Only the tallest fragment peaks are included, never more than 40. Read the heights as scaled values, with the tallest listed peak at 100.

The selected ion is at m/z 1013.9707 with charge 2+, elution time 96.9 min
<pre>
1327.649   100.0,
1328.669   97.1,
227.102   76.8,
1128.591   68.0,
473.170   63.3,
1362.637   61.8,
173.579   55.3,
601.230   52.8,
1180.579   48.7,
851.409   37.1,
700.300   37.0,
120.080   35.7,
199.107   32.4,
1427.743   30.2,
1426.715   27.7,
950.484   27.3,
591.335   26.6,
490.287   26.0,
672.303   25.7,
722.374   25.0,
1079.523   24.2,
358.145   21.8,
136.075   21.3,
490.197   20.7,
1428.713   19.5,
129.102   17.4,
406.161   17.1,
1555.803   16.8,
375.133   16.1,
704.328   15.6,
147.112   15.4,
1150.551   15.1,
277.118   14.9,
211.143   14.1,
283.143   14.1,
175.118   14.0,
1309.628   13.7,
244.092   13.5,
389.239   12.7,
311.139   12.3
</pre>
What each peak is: 147.112 (y1) | 389.239 (y3) | 490.287 (y4) | 591.335 (y5) | 722.374 (y6) | 851.409 (y7) | 950.484 (y8) | 1079.523 (y9) | 1180.579 (y10) | 1327.649 (y11) | 1426.715 (y12) | 227.102 (b2) | 358.145 (b3) | 473.170 (b4) | 601.230 (b5) | 700.300 (b6) | 129.102 (y1-H2O) | 1309.628 (y11-H2O) | 199.107 (a2) | 672.303 (a6) | 244.092 (int. DQ) | 375.133 (int. MDQ) | 120.080 (F immonium)
Rank 1: PEMDQVFTEVEMTTLEK [high, 99%]
Explained intensity: 60%
From protein: Hypoxia up-regulated protein 1 (Hyou1, Q9JKR6)
Species: Mus musculus
Observed mass: 2025.927 Da
Specificity: one end was not made by the enzyme
Order not shown by the fragments: P1-E2, L15-E16

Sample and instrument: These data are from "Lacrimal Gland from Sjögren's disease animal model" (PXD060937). Source organism: Mus musculus. Sample conditions: material: lacrimal gland; strain: NOR/LtJ (NOD-derived); health: Sjögren's disease model (dry eye); time: 38 weeks of age; extract: urea lysate, S-Trap tryptic digest. Proteolysis was carried out with trypsin. Acquired on Orbitrap Fusion ETD with HCD.